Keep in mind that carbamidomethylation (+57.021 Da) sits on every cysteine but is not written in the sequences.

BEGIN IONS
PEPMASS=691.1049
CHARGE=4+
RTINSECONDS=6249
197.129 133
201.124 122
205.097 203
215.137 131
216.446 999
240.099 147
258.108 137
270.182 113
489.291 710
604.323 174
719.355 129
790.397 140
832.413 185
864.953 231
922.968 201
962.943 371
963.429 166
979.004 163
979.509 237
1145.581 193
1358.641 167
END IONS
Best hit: LTEQFWLDTRIPLSNDLDDWRK (90%)
Modifications: none
Formula: C125H189N33O38
Matched intensity: 42%
Bonds covered: 7 of 21
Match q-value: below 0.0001
Protein match: Ribonucleoside-diphosphate reductase subunit beta (nrdF, A0AAX1K4Q9)
Location: 25-46
Peaks accounted for: 197.129 = b(2)-H2O; 215.137 = b(2); 489.291 = y(3); 604.323 = y(4); 719.355 = y(5); 864.953 = y(14)(2+); 979.004 = y(16)(2+); 979.509 = y(16)(2+)+i; 1145.581 = y(18)(2+)

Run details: The sample analysed here came from Streptococcus mutans serotype C. Experimental condition: material: cytoplasmic membrane; medium: Terleckyj defined medium; genotype: sfp deletion. Cleavage enzyme: trypsin. Measurements were performed with Q Exactive HF as the instrument.